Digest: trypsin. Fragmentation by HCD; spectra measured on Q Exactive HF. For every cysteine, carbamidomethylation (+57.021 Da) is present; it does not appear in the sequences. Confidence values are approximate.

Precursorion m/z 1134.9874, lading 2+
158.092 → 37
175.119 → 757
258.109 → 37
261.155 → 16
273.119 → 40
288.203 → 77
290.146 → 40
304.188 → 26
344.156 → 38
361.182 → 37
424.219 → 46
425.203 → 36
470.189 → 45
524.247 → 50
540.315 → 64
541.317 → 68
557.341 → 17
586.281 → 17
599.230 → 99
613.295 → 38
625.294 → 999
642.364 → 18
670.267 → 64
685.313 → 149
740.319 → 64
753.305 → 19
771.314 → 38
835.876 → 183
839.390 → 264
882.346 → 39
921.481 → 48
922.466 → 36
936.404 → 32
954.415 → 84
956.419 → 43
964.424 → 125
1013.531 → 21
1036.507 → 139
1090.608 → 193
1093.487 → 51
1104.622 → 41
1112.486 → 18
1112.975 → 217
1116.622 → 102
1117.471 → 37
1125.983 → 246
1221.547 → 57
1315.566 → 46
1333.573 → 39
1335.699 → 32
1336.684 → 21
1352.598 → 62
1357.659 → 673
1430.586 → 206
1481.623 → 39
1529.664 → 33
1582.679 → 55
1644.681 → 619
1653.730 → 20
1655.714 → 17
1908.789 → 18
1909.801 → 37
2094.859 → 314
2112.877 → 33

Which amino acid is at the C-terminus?
It is arginine (R).

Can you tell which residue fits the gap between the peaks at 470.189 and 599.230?
For a gap of 129.041, the match is glutamate (E), with residue mass 129.043.

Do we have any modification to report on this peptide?
Yes, the peptide has cyclisation to pyroglutamate on the N-terminus.

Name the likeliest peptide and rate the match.
[Gln->pyro-Glu]-QTEQEATEMQRDVDTYADR (prob. 99%)

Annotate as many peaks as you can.
158.092 y(1)-NH3+
175.119 y(1)+
258.109 int. EQ
273.119 y(2)-NH3+
290.146 y(2)+
344.156 y(3)-NH3+
361.182 y(3)+
470.189 b(4)+
524.247 y(4)+
599.230 b(5)+
625.294 y(5)+
670.267 b(6)+
685.313 y(11)++
740.319 y(6)+
753.305 b(7)-H2O+
771.314 b(7)+
835.876 y(14)++
839.390 y(7)+
882.346 b(8)-H2O+
936.404 y(8)-H2O+
954.415 y(8)+
964.424 y(16)++
1093.487 y(9)-NH3+
1125.983 prec-H2O++
1221.547 y(10)-NH3+
1315.566 b(11)+
1352.598 y(11)-NH3+
1430.586 b(12)+
1481.623 y(12)-NH3+
1529.664 b(13)+
1582.679 y(13)-NH3+
1644.681 b(14)+
1653.730 y(14)-NH3+
1908.789 b(16)+
1909.801 b(16)+ 13C
2094.859 b(18)+

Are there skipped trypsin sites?
Cleavage was missed after R11, for a total of 1.